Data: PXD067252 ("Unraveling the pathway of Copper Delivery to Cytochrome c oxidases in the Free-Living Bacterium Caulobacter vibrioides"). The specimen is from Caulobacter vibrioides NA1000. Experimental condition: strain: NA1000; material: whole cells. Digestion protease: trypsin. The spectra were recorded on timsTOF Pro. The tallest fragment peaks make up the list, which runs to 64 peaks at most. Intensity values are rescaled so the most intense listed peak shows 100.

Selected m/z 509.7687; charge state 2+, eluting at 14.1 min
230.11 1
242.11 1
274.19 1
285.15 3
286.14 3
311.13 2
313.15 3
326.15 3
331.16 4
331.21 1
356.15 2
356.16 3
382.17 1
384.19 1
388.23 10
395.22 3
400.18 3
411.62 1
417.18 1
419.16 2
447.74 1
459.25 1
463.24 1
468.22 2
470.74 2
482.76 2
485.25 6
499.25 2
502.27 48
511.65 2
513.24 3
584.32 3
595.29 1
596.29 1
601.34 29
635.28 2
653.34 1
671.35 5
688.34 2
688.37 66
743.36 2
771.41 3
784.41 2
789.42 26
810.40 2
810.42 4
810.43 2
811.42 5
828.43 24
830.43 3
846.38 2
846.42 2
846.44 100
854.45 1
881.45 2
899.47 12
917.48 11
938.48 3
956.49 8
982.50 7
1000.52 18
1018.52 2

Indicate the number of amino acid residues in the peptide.
11 residues.

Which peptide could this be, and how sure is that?
1. TAGTSVNGGVR - 0.99

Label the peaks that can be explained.
y2 +VR at 274.19; y3 +G at 331.21; y4 +G at 388.23; y5 +N at 502.27; y6 +V at 601.34; y7 +S at 688.37; y8 +T at 789.42; y9 +G at 846.44; y10 +A at 917.48; y10(2+) at 459.25; b3 +TAG at 230.11; b4 +T at 331.16; y5-17 at 485.25; y6-17 at 584.32; y7-17 at 671.35; y8-18 at 771.41; y9-18 at 828.43; y10-18 at 899.47; b4-18 at 313.15; b5-18 at 400.18; b6-18 at 499.25; precursor at 1018.52

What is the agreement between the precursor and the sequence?
Theoretical m/z 509.7674; mass error +2.5 ppm.

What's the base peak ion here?
The peak at m/z 846.44 is the ion y9, which here means the last 9 residues (GTSVNGGVR), charge 1+.

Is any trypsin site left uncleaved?
No.

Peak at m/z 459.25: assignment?
m/z 459.25 corresponds to y10(2+), i.e. the last 10 residues (AGTSVNGGVR), charge 2+.